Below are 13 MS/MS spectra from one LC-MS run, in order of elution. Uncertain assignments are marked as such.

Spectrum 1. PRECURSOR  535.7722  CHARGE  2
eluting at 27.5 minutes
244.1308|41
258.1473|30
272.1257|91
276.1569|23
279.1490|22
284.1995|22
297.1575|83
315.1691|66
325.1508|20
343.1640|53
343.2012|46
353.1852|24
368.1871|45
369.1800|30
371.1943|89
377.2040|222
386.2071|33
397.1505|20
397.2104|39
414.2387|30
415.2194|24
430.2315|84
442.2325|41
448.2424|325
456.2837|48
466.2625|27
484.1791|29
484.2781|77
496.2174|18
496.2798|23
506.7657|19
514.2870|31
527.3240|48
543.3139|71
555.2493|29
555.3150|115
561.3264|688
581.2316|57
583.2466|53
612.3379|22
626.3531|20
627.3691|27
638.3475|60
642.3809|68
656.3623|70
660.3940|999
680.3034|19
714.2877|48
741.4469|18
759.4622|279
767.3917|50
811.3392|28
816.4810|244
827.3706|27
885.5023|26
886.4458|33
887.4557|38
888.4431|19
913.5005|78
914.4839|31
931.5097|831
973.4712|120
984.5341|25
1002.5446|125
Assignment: PSGSDHVMLK - 0.90
Modified residues: none
Monoisotopic mass: 1069.5226 Da
Intensity explained: 6%
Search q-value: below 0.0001
Taxon: Homo sapiens
Peaks accounted for: 415.22: y7^2; 581.23: b6; 627.37: y5; 680.30: b7; 811.34: b8; 886.45: y8; 887.46: y8 M+1; 973.47: y9

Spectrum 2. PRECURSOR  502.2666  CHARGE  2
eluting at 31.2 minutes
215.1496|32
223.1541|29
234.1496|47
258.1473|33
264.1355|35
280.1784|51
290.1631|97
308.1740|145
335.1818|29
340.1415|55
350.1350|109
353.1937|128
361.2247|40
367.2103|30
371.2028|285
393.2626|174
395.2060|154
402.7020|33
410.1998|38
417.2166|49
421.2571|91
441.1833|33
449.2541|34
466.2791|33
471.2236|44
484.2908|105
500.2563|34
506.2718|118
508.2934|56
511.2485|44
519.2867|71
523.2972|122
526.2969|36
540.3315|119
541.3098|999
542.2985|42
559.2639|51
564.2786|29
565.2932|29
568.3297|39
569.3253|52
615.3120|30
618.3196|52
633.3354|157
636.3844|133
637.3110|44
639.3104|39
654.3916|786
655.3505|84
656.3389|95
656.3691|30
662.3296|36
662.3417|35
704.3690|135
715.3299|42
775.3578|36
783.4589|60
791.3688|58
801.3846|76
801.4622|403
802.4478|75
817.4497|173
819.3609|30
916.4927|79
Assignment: SDFLGLHSK - 0.99
Modified residues: none
Monoisotopic mass: 1002.5134 Da
Intensity explained: 59%
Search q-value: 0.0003
Taxon: Homo sapiens
Peaks accounted for: 308.17: internal GLH; 350.14: b3; 353.19: y3-18; 371.20: y3; 395.21: internal GLHS; 421.26: internal LGLH; 466.28: y4-18; 484.29: y4; 523.30: y5-18; 541.31: y5; 615.31: b6-18; 633.34: b6; 636.38: y6-18; 654.39: y6; 783.46: y7-18; 801.46: y7; 916.49: y8

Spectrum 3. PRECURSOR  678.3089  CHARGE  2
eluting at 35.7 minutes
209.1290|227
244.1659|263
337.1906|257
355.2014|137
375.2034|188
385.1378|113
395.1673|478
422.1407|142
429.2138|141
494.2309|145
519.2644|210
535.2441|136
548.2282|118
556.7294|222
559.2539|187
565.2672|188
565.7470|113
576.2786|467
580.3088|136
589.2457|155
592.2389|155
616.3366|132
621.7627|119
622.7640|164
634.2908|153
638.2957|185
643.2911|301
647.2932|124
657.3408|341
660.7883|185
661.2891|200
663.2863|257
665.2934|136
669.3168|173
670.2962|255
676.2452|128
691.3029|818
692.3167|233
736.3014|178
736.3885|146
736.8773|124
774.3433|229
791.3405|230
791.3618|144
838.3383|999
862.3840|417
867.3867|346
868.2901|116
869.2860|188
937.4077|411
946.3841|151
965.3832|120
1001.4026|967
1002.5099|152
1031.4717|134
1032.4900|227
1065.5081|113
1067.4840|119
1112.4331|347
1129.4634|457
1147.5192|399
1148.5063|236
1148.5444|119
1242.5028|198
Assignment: AHDAVAQEGQC[Propionamide]R - 0.99
Modified residues: propionamide on C11
Monoisotopic mass: 1354.6048 Da
Intensity explained: 17%
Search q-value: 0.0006
Taxon: Homo sapiens
Peaks accounted for: 395.17: b4; 494.23: b5; 565.27: b6; 565.75: y10-17^2; 663.29: y5; 669.32: precursor-18^2; 791.34: y6; 862.38: y7; 1032.49: y9; 1147.52: y10

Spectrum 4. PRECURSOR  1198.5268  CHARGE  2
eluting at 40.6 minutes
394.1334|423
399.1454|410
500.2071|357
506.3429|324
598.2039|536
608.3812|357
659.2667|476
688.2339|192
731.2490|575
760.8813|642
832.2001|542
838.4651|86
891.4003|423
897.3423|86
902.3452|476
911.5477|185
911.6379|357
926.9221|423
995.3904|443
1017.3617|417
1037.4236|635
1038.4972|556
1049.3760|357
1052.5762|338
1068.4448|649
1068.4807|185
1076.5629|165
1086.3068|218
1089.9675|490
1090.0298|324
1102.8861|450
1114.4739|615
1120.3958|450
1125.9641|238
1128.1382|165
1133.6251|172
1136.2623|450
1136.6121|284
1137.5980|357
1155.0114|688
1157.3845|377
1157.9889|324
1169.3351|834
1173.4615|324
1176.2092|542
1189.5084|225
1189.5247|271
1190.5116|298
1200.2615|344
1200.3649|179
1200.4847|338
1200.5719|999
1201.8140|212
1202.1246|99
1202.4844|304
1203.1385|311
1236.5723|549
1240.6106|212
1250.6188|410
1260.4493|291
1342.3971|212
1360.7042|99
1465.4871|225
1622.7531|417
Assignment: APESDTGDEDQDQER[Deamidated]DTVFLK - 0.20; else APESDTGDEDQDQERDTVFLK as its M+1 isotope - 0.10; else other - 0.70
Peaks accounted for (best match): 500.21: b5; 506.34: y4; 902.35: b9; 995.39: b18^2; 1017.36: b10; 1114.47: y19^2; 1136.61: y9; 1189.52: precursor-18^2; 1260.45: b12

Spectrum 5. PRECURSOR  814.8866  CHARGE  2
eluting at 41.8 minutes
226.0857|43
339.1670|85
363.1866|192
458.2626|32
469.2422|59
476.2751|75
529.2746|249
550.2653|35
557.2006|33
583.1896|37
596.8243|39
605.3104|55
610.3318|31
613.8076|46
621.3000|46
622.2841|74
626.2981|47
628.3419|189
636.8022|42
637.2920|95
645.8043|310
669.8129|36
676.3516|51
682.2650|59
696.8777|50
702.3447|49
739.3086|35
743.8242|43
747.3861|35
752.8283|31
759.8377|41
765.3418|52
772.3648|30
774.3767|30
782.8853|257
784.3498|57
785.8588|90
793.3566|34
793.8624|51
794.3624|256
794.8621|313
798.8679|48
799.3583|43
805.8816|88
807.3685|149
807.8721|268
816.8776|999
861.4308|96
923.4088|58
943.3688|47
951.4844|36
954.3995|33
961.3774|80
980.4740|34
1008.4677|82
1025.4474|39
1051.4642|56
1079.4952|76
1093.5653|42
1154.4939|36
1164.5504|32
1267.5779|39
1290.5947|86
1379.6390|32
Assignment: QD[Dehydrated]LPNAM[Oxidation]NAAEITDK - 0.85; else other - 0.15
Modified residues: dehydration on D2 and oxidation on M7
Monoisotopic mass: 1627.7512 Da
Intensity explained: 32%
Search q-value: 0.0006
Peaks accounted for: 226.09: b2; 339.17: b3; 363.19: y3; 458.26: y4-18; 476.28: y4; 550.27: b5; 605.31: y5; 613.81: y12-64^2; 621.30: b6; 636.80: y12-18^2; 637.29: y12-17^2; 645.80: y12^2; 676.35: y6; 702.34: y13^2; 747.39: y7; 782.89: precursor-64^2; 805.88: precursor-18^2; 861.43: y8; 1008.47: y9; 1079.50: y10; 1290.59: y12

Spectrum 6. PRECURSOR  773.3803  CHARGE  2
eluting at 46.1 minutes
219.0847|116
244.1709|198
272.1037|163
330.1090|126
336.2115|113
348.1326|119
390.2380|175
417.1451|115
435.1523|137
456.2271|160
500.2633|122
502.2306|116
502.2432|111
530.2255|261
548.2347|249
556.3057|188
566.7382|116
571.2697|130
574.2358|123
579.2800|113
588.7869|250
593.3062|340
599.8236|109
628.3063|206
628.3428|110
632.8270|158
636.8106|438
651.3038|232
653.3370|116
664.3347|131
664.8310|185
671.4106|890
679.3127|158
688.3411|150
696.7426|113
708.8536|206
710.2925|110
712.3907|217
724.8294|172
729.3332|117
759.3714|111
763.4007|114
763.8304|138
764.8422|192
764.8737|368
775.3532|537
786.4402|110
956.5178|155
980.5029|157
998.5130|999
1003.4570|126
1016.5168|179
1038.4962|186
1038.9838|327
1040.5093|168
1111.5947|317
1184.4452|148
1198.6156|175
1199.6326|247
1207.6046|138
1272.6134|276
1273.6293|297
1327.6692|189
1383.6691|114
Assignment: MSESLET[Dehydrated]DPAITAAK - 0.55; else MSESLE[Dehydrated]TDPAITAAK - 0.30; else other - 0.15
Taxon: Homo sapiens
Peaks accounted for (best match): 330.11: b3-18; 336.21: y7^2; 390.24: y4; 417.15: b4-18; 435.15: b4; 530.23: b5-18; 548.23: b5; 556.31: y11^2; 599.82: y12^2; 664.33: y13^2; 664.83: y13^2 M+1; 671.41: y7; 764.87: precursor-17^2; 786.44: y8; 980.50: y10-18; 998.51: y10; 1111.59: y11; 1198.62: y12; 1327.67: y13

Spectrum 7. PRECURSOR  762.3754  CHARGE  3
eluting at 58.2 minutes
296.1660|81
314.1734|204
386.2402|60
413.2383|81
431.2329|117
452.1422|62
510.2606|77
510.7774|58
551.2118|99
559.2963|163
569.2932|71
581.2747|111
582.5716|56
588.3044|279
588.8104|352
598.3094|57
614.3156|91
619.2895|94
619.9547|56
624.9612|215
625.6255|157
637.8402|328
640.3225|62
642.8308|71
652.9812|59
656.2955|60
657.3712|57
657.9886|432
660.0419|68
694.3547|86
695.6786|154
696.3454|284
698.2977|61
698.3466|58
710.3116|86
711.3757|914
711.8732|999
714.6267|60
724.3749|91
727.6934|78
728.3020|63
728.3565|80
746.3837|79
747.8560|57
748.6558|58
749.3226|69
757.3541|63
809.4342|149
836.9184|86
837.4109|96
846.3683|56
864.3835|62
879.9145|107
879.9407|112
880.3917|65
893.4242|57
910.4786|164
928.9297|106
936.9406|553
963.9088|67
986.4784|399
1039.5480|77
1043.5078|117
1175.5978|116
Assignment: EAIVNSC[Trioxidation]VFVHQTLHQANAR - 0.85; else other - 0.15
Modified residues: trioxidation on C7
Monoisotopic mass: 2284.1019 Da
Intensity explained: 67%
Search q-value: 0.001
Taxon: Homo sapiens
Peaks accounted for: 296.17: b3-18; 314.17: b3; 413.24: b4; 431.23: y4; 452.14: internal VNSC[Trioxidation]; 510.26: b5-17; 510.78: y9-18^2; 559.30: y5; 588.30: y10^2; 588.81: y10^2 M+1; 614.32: b6; 637.84: y11^2; 657.99: y17^3; 695.68: y18^3; 696.35: y6; 711.38: y12^2; 711.87: y12^2 M+1; 809.43: y7; 846.37: b8-18; 864.38: b8; 879.91: y15^2; 910.48: y8; 936.94: y16^2; 986.48: y17^2; 1175.60: y10

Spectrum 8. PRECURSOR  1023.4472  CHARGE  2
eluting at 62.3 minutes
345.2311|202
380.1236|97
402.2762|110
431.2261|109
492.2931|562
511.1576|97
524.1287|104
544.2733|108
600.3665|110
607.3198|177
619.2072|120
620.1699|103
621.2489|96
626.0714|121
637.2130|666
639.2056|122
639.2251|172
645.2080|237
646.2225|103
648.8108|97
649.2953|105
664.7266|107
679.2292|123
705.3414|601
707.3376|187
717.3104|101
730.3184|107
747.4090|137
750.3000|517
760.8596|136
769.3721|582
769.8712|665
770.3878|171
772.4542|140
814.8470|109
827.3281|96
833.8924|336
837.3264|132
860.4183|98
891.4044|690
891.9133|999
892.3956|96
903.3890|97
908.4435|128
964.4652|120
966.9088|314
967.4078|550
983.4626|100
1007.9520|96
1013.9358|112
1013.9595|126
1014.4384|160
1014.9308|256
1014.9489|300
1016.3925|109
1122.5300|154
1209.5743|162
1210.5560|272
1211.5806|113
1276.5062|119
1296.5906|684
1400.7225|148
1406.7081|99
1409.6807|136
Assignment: LC[Trioxidation]DEQLSSQSHYDFGLR - 0.90
Modified residues: trioxidation on C2
Monoisotopic mass: 2044.8796 Da
Intensity explained: 68%
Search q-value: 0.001
Taxon: Homo sapiens
Peaks accounted for: 345.23: y3; 492.29: y4; 524.13: internal C[Trioxidation]DEQ; 607.32: y5; 619.21: b5-18; 637.21: b5; 648.81: y11^2; 705.34: y12^2; 750.30: b6; 760.86: y13-17^2; 769.37: y13^2; 769.87: y13^2 M+1; 770.39: y6; 833.89: y14^2; 837.33: b7; 891.40: y15^2; 891.91: y15^2 M+1; 966.91: y16^2; 967.41: y16^2 M+1; 1014.44: precursor-18^2; 1014.93: precursor-17^2; 1014.95: precursor-18^2 M+1; 1122.53: y9; 1209.57: y10; 1276.51: b11; 1296.59: y11; 1409.68: y12

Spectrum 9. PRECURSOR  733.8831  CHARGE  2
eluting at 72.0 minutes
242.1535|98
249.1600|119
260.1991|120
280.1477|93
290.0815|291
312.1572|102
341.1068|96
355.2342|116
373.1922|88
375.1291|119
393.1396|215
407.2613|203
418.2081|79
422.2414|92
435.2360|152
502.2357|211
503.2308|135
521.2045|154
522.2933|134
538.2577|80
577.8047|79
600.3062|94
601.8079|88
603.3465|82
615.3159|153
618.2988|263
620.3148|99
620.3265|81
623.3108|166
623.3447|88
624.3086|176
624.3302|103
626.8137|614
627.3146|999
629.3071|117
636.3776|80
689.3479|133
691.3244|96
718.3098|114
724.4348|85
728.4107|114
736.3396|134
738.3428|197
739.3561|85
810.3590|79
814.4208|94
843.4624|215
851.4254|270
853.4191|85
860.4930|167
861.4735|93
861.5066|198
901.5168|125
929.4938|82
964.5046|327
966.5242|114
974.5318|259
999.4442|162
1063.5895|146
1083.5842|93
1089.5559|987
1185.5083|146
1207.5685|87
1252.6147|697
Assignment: TLYN[Deamidated]NQPIDFLK - 0.98
Modified residues: deamidation on N4
Monoisotopic mass: 1465.7453 Da
Intensity explained: 37%
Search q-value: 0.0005
Taxon: Homo sapiens
Peaks accounted for: 260.20: y2; 393.14: internal YN[Deamidated]N; 407.26: y3; 422.24: y7-17^2; 522.29: y4; 618.30: y10-17^2; 626.81: y10^2; 718.31: b6-17; 843.46: y7-17; 860.49: y7; 974.53: y8; 1089.56: y9; 1207.57: b10; 1252.61: y10

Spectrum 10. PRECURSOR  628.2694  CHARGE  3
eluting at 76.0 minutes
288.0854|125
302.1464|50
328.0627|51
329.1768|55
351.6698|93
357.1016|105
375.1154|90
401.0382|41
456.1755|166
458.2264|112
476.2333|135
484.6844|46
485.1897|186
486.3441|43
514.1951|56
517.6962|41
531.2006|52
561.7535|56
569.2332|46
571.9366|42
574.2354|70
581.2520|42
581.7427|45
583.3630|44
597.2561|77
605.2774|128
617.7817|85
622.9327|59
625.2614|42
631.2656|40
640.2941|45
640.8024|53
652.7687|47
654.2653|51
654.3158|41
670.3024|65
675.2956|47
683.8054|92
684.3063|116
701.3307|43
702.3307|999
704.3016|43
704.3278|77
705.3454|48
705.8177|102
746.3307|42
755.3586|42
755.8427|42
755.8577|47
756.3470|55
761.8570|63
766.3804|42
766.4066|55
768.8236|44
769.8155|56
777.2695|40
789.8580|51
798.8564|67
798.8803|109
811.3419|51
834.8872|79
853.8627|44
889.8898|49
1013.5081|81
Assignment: no reliable match

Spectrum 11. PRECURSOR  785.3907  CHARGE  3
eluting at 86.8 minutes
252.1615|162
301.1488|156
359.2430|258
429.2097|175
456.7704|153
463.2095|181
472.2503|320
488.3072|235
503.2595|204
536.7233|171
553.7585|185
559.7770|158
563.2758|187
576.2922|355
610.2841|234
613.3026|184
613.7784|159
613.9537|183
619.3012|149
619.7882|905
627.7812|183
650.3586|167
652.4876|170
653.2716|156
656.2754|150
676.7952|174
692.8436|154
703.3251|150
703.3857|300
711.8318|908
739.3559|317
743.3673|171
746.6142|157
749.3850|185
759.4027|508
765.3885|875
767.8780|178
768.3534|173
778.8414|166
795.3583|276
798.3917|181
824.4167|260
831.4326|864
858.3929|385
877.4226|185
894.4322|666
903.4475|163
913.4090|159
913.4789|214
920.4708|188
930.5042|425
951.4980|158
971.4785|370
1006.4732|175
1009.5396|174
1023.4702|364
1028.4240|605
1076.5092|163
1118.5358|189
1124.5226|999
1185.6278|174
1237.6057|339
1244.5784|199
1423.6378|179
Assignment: FLQNSLGAVPSPIDC[Propionamide]YLC[Propionamide]NR as its M+2 isotope - 0.99
Modified residues: propionamide on C15 and propionamide on C18
Monoisotopic mass: 2351.1402 Da
Intensity explained: 33%
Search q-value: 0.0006
Taxon: Homo sapiens
Peaks accounted for: 463.21: y3; 503.26: b4; 576.29: y4; 619.79: y9^2; 703.33: y11-17^2; 703.39: b6; 711.83: y11^2; 739.36: y5; 743.37: b7-17; 831.43: b8; 913.41: y6; 913.48: b9-17; 930.50: b9; 1009.54: b10-18; 1028.42: y7

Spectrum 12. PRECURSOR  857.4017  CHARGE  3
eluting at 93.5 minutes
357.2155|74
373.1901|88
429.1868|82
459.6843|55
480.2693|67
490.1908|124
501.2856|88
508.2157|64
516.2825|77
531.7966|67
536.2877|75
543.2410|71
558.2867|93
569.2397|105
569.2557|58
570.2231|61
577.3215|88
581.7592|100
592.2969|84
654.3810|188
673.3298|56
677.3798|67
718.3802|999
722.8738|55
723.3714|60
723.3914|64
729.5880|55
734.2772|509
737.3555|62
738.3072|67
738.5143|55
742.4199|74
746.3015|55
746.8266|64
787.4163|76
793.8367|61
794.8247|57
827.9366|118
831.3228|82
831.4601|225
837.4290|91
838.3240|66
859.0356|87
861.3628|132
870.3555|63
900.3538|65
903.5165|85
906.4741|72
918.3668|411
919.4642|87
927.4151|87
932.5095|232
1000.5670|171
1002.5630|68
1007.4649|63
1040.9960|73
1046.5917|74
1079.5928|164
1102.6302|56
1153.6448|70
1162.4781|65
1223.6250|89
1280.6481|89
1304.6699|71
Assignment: [Formyl]-QFDSPMPSPFQGGSFTLPLDVM[Oxidation]K - 0.35; else other - 0.65
Peaks accounted for: 654.38: y6-64; 718.38: y6; 734.28: b6; 831.32: b7; 831.46: y7; 900.35: b8-18; 918.37: b8; 932.51: y8; 1162.48: b10; 1223.63: y11; 1280.65: y12

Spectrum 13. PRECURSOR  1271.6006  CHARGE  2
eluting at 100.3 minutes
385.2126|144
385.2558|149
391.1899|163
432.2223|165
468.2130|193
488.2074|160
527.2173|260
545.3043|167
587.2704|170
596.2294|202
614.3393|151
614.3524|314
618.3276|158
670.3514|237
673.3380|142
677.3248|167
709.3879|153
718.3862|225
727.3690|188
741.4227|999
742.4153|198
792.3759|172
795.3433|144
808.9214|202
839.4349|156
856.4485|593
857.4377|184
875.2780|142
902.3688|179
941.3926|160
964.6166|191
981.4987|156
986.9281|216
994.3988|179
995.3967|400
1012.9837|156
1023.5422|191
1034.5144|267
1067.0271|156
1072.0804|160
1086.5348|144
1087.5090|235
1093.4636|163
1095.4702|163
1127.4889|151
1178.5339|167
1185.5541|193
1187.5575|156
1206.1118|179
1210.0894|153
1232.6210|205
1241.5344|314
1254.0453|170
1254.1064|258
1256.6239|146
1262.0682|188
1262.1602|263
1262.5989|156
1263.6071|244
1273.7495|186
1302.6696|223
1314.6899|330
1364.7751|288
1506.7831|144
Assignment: VAGDEETYEVFADLFDPVIQER - 0.85; else other - 0.15
Modified residues: none
Monoisotopic mass: 2541.1911 Da
Intensity explained: 21%
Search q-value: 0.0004
Taxon: Homo sapiens
Peaks accounted for: 432.22: y3; 545.30: y4; 741.42: y6; 839.43: y14^2; 856.45: y7; 994.40: b9; 1093.46: b10; 1262.60: precursor-18^2; 1302.67: y11

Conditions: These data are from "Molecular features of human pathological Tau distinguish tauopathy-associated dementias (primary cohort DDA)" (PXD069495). organism=Homo sapiens. The digestion used trypsin. The mass spectrometer was timsTOF Pro.